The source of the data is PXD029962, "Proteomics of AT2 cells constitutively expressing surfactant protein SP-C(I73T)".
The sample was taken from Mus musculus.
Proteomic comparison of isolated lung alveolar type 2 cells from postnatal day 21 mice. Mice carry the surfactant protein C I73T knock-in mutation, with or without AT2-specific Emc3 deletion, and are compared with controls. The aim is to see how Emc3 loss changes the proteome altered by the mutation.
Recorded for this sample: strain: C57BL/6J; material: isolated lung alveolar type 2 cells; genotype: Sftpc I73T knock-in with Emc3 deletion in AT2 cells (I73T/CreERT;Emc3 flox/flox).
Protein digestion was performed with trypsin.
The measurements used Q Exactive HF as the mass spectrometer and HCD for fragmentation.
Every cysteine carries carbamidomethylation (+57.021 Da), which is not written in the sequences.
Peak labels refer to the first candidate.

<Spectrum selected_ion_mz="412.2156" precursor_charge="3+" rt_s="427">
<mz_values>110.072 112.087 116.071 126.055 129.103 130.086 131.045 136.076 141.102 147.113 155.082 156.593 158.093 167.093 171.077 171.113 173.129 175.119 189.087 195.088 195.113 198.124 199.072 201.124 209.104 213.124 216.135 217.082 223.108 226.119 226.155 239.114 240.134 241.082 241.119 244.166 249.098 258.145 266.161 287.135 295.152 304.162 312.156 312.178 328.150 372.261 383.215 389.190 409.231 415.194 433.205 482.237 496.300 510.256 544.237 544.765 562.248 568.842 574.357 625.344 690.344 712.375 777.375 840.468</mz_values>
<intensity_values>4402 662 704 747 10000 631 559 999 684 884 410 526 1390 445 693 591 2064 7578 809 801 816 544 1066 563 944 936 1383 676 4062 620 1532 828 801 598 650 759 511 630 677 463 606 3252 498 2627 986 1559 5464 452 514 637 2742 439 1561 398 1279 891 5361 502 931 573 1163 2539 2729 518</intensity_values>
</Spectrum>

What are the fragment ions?
ion	m/z
y1 +R	175.119
y2 +E	304.162
y3 +E	433.205
y4 +E	562.248
y5 +K	690.344
y6 +S	777.375
y6^2	389.190
b2 +KE	258.145
y1-17	158.093
y2-17	287.135
y3-18	415.194
y4-18	544.237
y9-18^2	544.765
b2-18	240.134
b2-17	241.119
b3-17	328.150
imm R-17	112.087

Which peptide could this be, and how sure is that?
KESLSKEEER (0.99)

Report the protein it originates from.
Iron-sulfur clusters transporter ABCB7, mitochondrial (Abcb7, Q61102), residues 724 to 733.

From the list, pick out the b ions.
b2.

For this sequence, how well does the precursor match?
The deviation from the calculated m/z of 412.2140 is +3.9 ppm.